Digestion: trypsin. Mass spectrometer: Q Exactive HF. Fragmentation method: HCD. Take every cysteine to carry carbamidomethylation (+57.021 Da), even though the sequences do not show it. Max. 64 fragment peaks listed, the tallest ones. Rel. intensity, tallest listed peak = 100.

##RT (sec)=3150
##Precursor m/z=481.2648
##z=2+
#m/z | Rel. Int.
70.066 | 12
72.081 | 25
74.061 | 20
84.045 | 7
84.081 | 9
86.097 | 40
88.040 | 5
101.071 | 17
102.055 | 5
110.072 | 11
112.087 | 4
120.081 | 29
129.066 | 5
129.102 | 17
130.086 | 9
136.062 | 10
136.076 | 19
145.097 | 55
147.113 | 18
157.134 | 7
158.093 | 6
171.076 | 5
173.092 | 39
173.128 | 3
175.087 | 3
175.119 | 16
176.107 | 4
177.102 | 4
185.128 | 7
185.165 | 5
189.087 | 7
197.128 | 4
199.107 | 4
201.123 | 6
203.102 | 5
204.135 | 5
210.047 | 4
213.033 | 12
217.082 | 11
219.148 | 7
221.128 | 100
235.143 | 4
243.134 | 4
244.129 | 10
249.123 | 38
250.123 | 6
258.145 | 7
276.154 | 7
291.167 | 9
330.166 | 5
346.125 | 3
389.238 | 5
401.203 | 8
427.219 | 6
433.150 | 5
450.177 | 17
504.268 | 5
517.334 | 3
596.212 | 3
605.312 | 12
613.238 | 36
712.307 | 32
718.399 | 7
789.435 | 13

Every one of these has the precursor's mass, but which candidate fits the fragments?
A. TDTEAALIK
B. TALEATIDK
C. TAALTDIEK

(C)
Ion matches (b and y): 2 for A, 3 for B and 9 for C.

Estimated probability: 99%
Peak annotations: a(1) = 74.061, imm. E-18 = 84.045, imm. K-17 = 84.081, imm. L/I = 86.097, imm. D = 88.040, imm. E = 102.055, y(1)-18 = 129.102, y(1)-17 = 130.086, a(2) = 145.097, y(1) = 147.113, b(2) = 173.092, b(3) = 244.129, y(2)-18 = 258.145, y(2) = 276.154, int. LTD = 330.166, y(3) = 389.238, int. ALTD = 401.203, y(4) = 504.268, y(5) = 605.312, y(6) = 718.399, y(7) = 789.435